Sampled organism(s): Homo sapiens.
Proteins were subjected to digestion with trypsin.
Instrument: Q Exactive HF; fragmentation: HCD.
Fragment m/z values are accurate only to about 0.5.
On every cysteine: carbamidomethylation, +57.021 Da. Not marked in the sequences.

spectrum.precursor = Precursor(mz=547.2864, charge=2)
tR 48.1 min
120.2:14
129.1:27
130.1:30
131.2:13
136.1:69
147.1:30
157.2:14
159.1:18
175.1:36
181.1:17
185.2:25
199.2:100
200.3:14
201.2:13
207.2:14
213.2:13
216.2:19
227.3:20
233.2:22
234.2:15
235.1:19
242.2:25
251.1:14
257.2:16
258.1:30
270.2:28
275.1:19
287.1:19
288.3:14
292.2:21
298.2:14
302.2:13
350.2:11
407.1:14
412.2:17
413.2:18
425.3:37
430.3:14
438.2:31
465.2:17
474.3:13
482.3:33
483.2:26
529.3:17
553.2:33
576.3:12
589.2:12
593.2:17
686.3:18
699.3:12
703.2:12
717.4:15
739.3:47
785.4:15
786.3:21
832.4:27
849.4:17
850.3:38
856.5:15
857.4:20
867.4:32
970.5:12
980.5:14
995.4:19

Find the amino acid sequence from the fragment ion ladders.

Precursor (2+) at m/z 547.2864: neutral mass 1092.558 Da.

y ions, from the C-terminus, starting at water plus a proton (19.018):
y1 147.1: +128.1 = K/Q
y2 275.1: +128.0 = K/Q
y3 438.2: +163.1 = Y
y4 553.2: +115.0 = D
y5 739.3: +186.1 = W
y6 867.4: +128.1 = K/Q
y7 980.5: +113.1 = L/I
Last y -> MH+ (whole peptide): 113.1 = L/I

Sequence matched: LLQWDYQK (theoretical mass 1092.560 Da). The ladders do not distinguish L from I or K from Q.

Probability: 0.99
What each peak is:
129.1 y1-H2O
130.1 y1-NH3
136.1 immonium Y
147.1 y1
159.1 immonium W
199.2 a2
227.3 b2
257.2 y2-H2O
258.1 y2-NH3
275.1 y2
438.2 y3
553.2 y4
739.3 y5
849.4 y6-H2O
867.4 y6
980.5 y7